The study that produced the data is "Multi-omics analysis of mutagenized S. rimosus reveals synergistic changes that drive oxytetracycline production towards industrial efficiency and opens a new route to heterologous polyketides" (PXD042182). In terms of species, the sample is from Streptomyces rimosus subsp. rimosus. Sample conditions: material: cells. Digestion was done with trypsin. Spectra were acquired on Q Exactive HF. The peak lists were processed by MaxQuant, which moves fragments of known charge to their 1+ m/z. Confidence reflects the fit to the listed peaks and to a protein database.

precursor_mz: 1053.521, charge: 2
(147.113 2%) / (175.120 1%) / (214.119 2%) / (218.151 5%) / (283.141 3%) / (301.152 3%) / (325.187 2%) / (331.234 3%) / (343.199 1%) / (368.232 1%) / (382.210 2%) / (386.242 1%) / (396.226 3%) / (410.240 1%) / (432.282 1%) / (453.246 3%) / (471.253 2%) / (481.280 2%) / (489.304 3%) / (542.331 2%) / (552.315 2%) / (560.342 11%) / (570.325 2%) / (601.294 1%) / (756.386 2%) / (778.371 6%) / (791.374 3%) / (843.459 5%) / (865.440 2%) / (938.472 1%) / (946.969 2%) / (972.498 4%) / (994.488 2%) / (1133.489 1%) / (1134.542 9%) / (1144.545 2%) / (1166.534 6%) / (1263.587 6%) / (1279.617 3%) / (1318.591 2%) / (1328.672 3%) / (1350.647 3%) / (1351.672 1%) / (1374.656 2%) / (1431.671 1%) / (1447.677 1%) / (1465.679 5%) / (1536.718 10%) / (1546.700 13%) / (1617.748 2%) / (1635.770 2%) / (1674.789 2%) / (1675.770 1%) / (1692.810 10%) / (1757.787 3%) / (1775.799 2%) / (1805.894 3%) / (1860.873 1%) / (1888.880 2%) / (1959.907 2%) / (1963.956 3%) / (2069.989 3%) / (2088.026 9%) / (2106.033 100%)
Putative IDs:
#1 AAASLGVADALGDEPADAGTLAK + a sodium ion in place of a proton (+21.982 Da) (site open) (90%)
Protein match: Multifunctional cyclase-dehydratase-3-O-methyl transferase TcmN (tcmN1, A0ABY3YTA2)
Position in protein: 31-53
Species: Streptomyces rimosus
Neutral mass: 2105.027 Da
What each peak is: 147.11 [y1], 214.12 [b3], 218.15 [y2], 283.14 [b4-H2O], 301.15 [b4], 331.23 [y3], 343.20 [internal AASL], 396.23 [b5-H2O], 432.28 [y4], 453.25 [b6-H2O], 471.25 [b6], 489.30 [y5], 542.33 [y6-H2O], 552.32 [b7-H2O], 560.34 [y6], 570.33 [b7], 778.37 [b9], 843.46 [y9], 946.97 [y20++], 972.50 [y10], 1134.54 [b13], 1144.55 [y12], 1263.59 [b14], 1328.67 [y14], 1431.67 [b16], 1447.68 [y15-H2O], 1465.68 [y15], 1536.72 [y16], 1546.70 [b17], 1617.75 [b18], 1635.77 [y17], 1675.77 [y18-NH3], 1692.81 [y18], 1757.79 [b20-H2O], 1775.80 [b20], 1805.89 [y19], 1888.88 [b21], 1963.96 [y21], 2106.03 [parent]